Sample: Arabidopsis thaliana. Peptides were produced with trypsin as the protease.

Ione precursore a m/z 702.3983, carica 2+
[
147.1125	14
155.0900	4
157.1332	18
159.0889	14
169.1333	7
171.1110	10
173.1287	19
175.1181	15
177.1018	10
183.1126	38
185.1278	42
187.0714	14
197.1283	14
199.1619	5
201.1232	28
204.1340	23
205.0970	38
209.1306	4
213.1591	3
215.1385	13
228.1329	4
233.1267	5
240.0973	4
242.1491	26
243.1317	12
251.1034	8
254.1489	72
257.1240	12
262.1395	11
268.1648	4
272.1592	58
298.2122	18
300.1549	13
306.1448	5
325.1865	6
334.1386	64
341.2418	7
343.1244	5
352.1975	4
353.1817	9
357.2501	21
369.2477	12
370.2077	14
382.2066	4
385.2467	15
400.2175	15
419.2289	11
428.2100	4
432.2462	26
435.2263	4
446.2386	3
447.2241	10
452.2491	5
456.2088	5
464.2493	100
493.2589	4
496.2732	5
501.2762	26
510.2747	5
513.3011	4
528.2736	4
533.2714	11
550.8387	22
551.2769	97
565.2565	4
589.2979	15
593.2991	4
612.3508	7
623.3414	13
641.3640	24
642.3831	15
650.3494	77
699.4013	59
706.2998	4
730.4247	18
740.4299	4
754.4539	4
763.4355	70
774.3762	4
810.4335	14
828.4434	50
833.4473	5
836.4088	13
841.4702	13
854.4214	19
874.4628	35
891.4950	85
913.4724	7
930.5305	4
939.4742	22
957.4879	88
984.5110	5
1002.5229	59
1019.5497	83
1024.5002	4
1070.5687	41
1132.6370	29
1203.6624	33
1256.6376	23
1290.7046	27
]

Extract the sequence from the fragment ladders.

Precursor (2+) at m/z 702.3983: neutral mass 1402.782 Da.

Start at 19.018 (water plus a proton) and follow the y series from the C-terminus:
y1 147.1125: +128.0947 = K
y2 204.1340: +57.0215 = G
y4 464.2493: +260.1153 = a gap consistent with L/I + M(+15.99), or P + Y
y5 551.2769: +87.0276 = S
y6 650.3494: +99.0725 = V
y7 763.4355: +113.0861 = L/I
y8 891.4950: +128.0595 = Q
y9 1019.5497: +128.0547 = Q
y10 1132.6370: +113.0873 = L/I
y11 1203.6624: +71.0254 = A
y12 1290.7046: +87.0422 = S
MH+ - last y ion: 113.08 = L/I

b ions: N-terminus first, starting mass one proton (1.007):
b2 201.1232: +200.1159 = a gap consistent with L/I + S, or T + V
b3 272.1592: +71.0360 = A
b4 385.2467: +113.0875 = L/I
b5 513.3011: +128.0544 = Q
b6 641.3640: +128.0629 = Q
b7 754.4539: +113.0899 = L/I

Result: LSALQQLVS(260.1153 Da)GK, incomplete where a mass is shown. Any L could be I.

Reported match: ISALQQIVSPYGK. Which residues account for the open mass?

- PY: calculated 260.116, observed 260.1153
Calculated mass 1402.782 Da; observed 1402.782 Da.

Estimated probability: 0.98
Identified fragments: 147.1125 -> y1 | 157.1332 -> internal AL-CO | 173.1287 -> a2 | 183.1126 -> b2-H2O | 185.1278 -> internal AL | 201.1232 -> b2 | 204.1340 -> y2 | 213.1591 -> internal IV | 242.1491 -> internal LQ | 254.1489 -> b3-H2O | 257.1240 -> internal QQ | 272.1592 -> b3 | 357.2501 -> a4 | 370.2077 -> internal LQQ | 385.2467 -> b4 | 400.2175 -> internal SALQ | 446.2386 -> y4-H2O | 447.2241 -> y4-NH3 | 464.2493 -> y4 | 496.2732 -> b5-NH3 | 501.2762 -> y9-H2O++ | 510.2747 -> y9++ | 513.3011 -> b5 | 533.2714 -> y5-H2O | 551.2769 -> y5 | 623.3414 -> b6-H2O | 641.3640 -> b6 | 650.3494 -> y6 | 754.4539 -> b7 | 763.4355 -> y7 | 874.4628 -> y8-NH3 | 891.4950 -> y8 | 1002.5229 -> y9-NH3 | 1019.5497 -> y9 | 1132.6370 -> y10 | 1203.6624 -> y11 | 1290.7046 -> y12
Probably mixed in: FGEIEEGPLGLDK/2 at m/z 702.36, with 205.0970 -> b2 | 262.1395 -> y2 | 334.1386 -> b3 | 432.2462 -> y4 | 642.3831 -> y6 | 699.4013 -> y7 | 828.4434 -> y8 | 957.4879 -> y9 | 1070.5687 -> y10 | 1256.6376 -> y12